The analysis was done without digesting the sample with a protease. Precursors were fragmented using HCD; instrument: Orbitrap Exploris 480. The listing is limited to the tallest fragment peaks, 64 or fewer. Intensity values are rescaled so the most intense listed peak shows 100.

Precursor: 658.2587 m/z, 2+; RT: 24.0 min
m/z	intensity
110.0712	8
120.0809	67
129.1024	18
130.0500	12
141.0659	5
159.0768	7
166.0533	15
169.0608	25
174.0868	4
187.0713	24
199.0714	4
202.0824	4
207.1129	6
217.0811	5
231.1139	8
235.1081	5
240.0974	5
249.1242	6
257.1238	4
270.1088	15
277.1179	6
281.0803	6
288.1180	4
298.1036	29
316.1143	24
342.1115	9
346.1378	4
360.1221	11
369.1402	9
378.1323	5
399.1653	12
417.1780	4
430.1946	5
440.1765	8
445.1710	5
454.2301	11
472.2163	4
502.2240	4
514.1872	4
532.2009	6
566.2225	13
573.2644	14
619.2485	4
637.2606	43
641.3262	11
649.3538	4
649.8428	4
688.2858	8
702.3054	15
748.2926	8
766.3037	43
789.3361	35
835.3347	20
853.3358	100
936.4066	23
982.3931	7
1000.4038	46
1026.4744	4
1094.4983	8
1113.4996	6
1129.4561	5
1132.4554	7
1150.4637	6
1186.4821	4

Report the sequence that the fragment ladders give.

The precursor has m/z 658.2587 and charge 2+, which gives a neutral mass of 1314.503 Da.

From a start of water plus a proton (19.018), the y ions read from the C-terminal end:
y1 166.0533: +147.0355 = M(+15.99)
y2 281.0803: +115.0270 = D
y4 566.2225: +285.1422 = a gap (could be E + R, or V + W, in either order)
y5 637.2606: +71.0381 = A
y6 766.3037: +129.0431 = E
y7 853.3358: +87.0321 = S
y8 1000.4038: +147.0680 = F
y9 1129.4561: +129.0523 = E
From the last y ion to the whole peptide (MH+): 186.05 = a gap (could be A + D, or E + G, in either order)

We read the b series from the N-terminus, starting from a proton (1.007):
b 187.0713: +186.0640 = a gap (could be W, or A + D, or E + G, in either order)
b 316.1143: +129.0430 = E
b 1150.4637: +834.3494 = unidentified residues
MH+ - H2O - last b ion: 147.04 = M(+15.99)

That gives (186.0640 Da)EFSEA(285.1422 Da)DM[+15.9949]; these steps do not settle the rest.

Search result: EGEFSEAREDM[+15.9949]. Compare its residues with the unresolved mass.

Gap 186.0640 -> EG (186.064)
Gap 285.1422 -> RE (285.144)
Total: 1314.503 Da calculated, 1314.503 Da from the precursor.

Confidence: high, 99%
Matched peaks:
m/z 166.05: y1
m/z 281.08: y2
m/z 566.22: y4
m/z 637.26: y5
m/z 766.30: y6
m/z 853.34: y7
m/z 1000.40: y8
m/z 1129.46: y9
m/z 187.07: b2
m/z 316.11: b3
m/z 1150.46: b10
m/z 217.08: y2-CH4SO
m/z 502.22: y4-CH4SO
m/z 573.26: y5-CH4SO
m/z 619.25: y5-H2O
m/z 702.31: y6-CH4SO
m/z 748.29: y6-H2O
m/z 789.34: y7-CH4SO
m/z 936.41: y8-CH4SO
m/z 982.39: y8-H2O
m/z 169.06: b2-H2O
m/z 298.10: b3-H2O
m/z 445.17: b4-H2O
m/z 532.20: b5-H2O
m/z 1132.46: b10-H2O
m/z 159.08: a2
m/z 288.12: a3
m/z 207.11: int(FS-CO)
m/z 235.11: int(FS)
m/z 249.12: int(EF-CO)
m/z 277.12: int(EF)
m/z 472.22: int(ARED)
m/z 120.08: immonium F